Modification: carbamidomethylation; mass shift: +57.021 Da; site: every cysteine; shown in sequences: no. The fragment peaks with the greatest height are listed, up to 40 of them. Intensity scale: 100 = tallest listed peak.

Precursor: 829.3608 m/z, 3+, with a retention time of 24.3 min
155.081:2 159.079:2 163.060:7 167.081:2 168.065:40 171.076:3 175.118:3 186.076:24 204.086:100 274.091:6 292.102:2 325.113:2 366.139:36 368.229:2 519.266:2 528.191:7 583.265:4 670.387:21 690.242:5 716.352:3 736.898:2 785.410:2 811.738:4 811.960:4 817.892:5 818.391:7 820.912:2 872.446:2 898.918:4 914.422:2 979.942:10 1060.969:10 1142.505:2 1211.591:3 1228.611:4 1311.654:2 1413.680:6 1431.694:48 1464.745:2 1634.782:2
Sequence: ENISDPTSPLR plus an N-glycan near 1257 Da; its composition is open
ID confidence: 90%
Fragment matches: [(175.118, "y1"), (670.387, "y6"), (785.410, "y7"), (872.446, "y8"), (368.229, "y3-17"), (168.065, "oxonium HexNAc-2H2O"), (186.076, "oxonium HexNAc-H2O"), (204.086, "oxonium HexNAc"), (366.139, "oxonium HexHexNAc"), (528.191, "oxonium Hex2HexNAc"), (716.352, "Y1^2"), (817.892, "Y2^2"), (898.918, "Y3^2"), (979.942, "Y4^2"), (1060.969, "Y5^2"), (1228.611, "Y0"), (1431.694, "Y1"), (1634.782, "Y2"), (818.391, "Y2^2 13C")]

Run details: Proteins digested either in solution (ISD) or by protein aggregation capture (PAC); optional plasma pretreatments coded SMSC and RPR; LC-MS/MS proteomics. Proteolysis: trypsin. These are HCD spectra.